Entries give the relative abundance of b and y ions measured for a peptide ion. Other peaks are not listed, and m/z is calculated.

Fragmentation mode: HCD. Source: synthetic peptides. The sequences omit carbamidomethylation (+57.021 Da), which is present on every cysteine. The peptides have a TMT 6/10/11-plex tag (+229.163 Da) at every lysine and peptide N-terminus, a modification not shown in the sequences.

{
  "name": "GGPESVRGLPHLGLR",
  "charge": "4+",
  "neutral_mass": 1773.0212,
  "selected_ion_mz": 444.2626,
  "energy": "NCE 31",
  "peaks": [[175.12,9,"y1+"],[229.66,1,"y4++"],[288.20,2,"y2+"],[298.19,2,"y5++"],[344.21,11,"b2+"],[345.22,40,"y3+"],[346.71,5,"y6++"],[402.25,6,"y11+++"],[439.58,12,"b11+++"],[456.76,2,"b7++"],[458.31,53,"y4+"],[477.28,2,"b12+++"],[477.61,3,"y13+++"],[485.27,16,"b8++"],[496.28,2,"b13+++"],[496.62,3,"y14+++"],[541.81,100,"b9++"],[570.31,7,"b4+"],[590.34,21,"b10++"],[595.37,9,"y5+"],[602.87,3,"y11++"],[657.34,2,"b5+"],[658.87,21,"b11++"],[667.39,1,"y12++"],[692.42,3,"y6+"],[715.91,1,"y13++"],[744.43,2,"y14++"]]
}

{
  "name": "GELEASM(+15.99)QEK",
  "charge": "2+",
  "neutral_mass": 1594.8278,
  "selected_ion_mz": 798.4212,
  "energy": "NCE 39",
  "peaks": [[287.19,26,"b1+"],[376.28,87,"y1+"],[416.23,99,"b2+"],[505.32,37,"y2+"],[529.32,47,"b3+"],[633.38,30,"y3+"],[658.36,100,"b4+"],[729.40,53,"b5+"],[780.41,4,"y4+"],[816.43,44,"b6+"],[867.44,4,"y5+"],[938.48,4,"y6+"],[1067.52,2,"y7+"],[1220.57,4,"b9+"]]
}

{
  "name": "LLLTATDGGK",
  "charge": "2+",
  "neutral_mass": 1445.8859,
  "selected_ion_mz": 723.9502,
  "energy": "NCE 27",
  "peaks": [[343.25,42,"b1+"],[376.28,7,"y1+"],[433.30,8,"y2+"],[456.34,49,"b2+"],[490.32,100,"y3+"],[569.42,57,"b3+"],[605.35,18,"y4+"],[670.47,26,"b4+"],[706.39,35,"y5+"],[741.51,23,"b5+"],[777.43,32,"y6+"],[842.55,13,"b6+"],[878.48,49,"y7+"],[957.58,60,"b7+"],[991.56,29,"y8+"],[1104.65,23,"y9+"]]
}

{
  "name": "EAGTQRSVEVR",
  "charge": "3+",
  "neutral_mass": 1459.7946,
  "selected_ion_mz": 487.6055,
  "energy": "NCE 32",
  "peaks": [[175.12,17,"y1+"],[274.19,58,"y2+"],[359.21,3,"b1+"],[403.23,4,"y3+"],[430.25,3,"b2+"],[436.74,7,"b6++"],[437.25,3,"y7++"],[480.26,3,"b7++"],[487.27,46,"b3+"],[502.30,3,"y4+"],[516.28,3,"y9++"],[529.79,7,"b8++"],[551.80,9,"y10++"],[588.32,6,"b4+"],[589.33,13,"y5+"],[594.31,100,"b9++"],[643.85,14,"b10++"],[716.38,1,"b5+"]]
}

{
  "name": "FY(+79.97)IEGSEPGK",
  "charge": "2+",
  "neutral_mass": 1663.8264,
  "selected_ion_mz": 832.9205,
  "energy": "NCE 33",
  "peaks": [[376.28,15,"y1+"],[377.24,22,"b1+"],[433.30,5,"y2+"],[530.35,100,"y3+"],[620.27,17,"b2+"],[659.39,8,"y4+"],[733.35,11,"b3+"],[746.42,5,"y5+"],[803.45,22,"y6+"],[862.39,17,"b4+"],[919.42,4,"b5+"],[932.49,10,"y7+"],[1006.45,2,"b6+"],[1045.57,5,"y8+"],[1135.49,19,"b7+"],[1288.60,4,"y9+"],[1289.57,3,"b9+"]]
}

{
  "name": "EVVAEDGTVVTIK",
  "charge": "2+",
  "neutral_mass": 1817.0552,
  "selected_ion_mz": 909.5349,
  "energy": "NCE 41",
  "peaks": [[359.21,100,"b1+"],[376.28,60,"y1+"],[458.28,71,"b2+"],[489.36,17,"y2+"],[531.32,4,"y8++"],[557.35,48,"b3+"],[590.41,25,"y3+"],[628.39,26,"b4+"],[689.48,12,"y4+"],[757.43,15,"b5+"],[788.54,3,"y5+"],[872.46,22,"b6+"],[929.48,10,"b7+"],[946.61,6,"y7+"],[1030.53,15,"b8+"],[1061.64,2,"y8+"],[1129.59,6,"b9+"],[1190.68,2,"y9+"],[1228.66,3,"b10+"],[1261.72,2,"y10+"]]
}

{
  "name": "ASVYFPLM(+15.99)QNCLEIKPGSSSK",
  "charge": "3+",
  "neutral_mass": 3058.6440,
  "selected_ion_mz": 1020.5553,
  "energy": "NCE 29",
  "peaks": [[301.21,12,"b1+"],[376.28,9,"y1+"],[388.24,15,"b2+"],[463.31,5,"y2+"],[487.31,24,"b3+"],[550.34,5,"y3+"],[574.86,14,"y7++"],[631.40,12,"y8++"],[637.37,4,"y4+"],[650.37,43,"b4+"],[694.39,5,"y5+"],[695.92,6,"y9++"],[752.46,3,"y10++"],[791.45,100,"y6+"],[797.44,67,"b5+"],[832.48,7,"y11++"],[889.50,8,"y12++"],[894.49,2,"b6+"],[953.53,8,"y13++"],[1007.58,14,"b7+"],[1027.04,3,"y14++"],[1132.11,22,"y16++"],[1135.11,23,"b15++"],[1148.70,25,"y7+"],[1154.61,5,"b8+"],[1205.65,7,"y17++"],[1255.66,10,"b18++"],[1261.79,9,"y8+"],[1287.18,8,"y18++"],[1380.23,4,"y20++"],[1390.83,9,"y9+"],[1396.71,2,"b10+"],[1503.91,4,"y10+"],[1663.95,3,"y11+"],[1777.99,3,"y12+"],[1798.87,2,"b13+"]]
}

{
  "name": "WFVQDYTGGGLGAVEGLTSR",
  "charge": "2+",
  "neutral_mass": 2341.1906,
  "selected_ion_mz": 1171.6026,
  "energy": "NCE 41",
  "peaks": [[175.12,24,"y1+"],[262.15,8,"y2+"],[363.20,5,"y3+"],[416.25,100,"b1+"],[533.30,46,"y5+"],[563.32,73,"b2+"],[662.39,25,"b3+"],[761.42,5,"y7+"],[790.44,12,"b4+"],[832.45,3,"y8+"],[889.47,8,"y9+"],[905.47,35,"b5+"],[1059.58,3,"y11+"],[1068.54,7,"b6+"],[1116.60,6,"y12+"],[1173.62,11,"y13+"],[1226.60,2,"b8+"],[1274.67,8,"y14+"],[1340.65,4,"b10+"],[1437.73,13,"y15+"]]
}

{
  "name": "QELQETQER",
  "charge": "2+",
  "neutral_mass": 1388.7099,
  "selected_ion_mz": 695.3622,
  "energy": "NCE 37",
  "peaks": [[175.12,100,"y1+"],[304.16,10,"y2+"],[358.23,57,"b1+"],[432.22,9,"y3+"],[487.27,87,"b2+"],[533.27,58,"y4+"],[600.36,59,"b3+"],[662.31,13,"y5+"],[728.41,67,"b4+"],[790.37,20,"y6+"],[857.46,63,"b5+"],[903.45,49,"y7+"],[958.50,25,"b6+"],[1032.50,49,"y8+"],[1086.56,19,"b7+"],[1215.61,33,"b8+"]]
}

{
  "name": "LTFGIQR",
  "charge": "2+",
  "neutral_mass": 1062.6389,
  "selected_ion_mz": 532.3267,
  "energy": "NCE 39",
  "peaks": [[175.12,78,"y1+"],[303.18,6,"y2+"],[343.25,32,"b1+"],[444.30,22,"b2+"],[473.28,9,"y4+"],[591.37,18,"b3+"],[620.35,11,"y5+"],[648.39,100,"b4+"],[721.40,34,"y6+"],[761.48,38,"b5+"],[889.53,15,"b6+"]]
}

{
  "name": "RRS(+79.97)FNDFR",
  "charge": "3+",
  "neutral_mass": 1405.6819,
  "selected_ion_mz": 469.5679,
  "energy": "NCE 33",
  "peaks": [[175.12,13,"y1+"],[271.69,12,"b2++"],[322.19,100,"y2+"],[386.27,2,"b1+"],[542.37,1,"b2+"],[543.26,9,"b6++"],[551.26,2,"y4+"],[698.33,3,"y5+"]]
}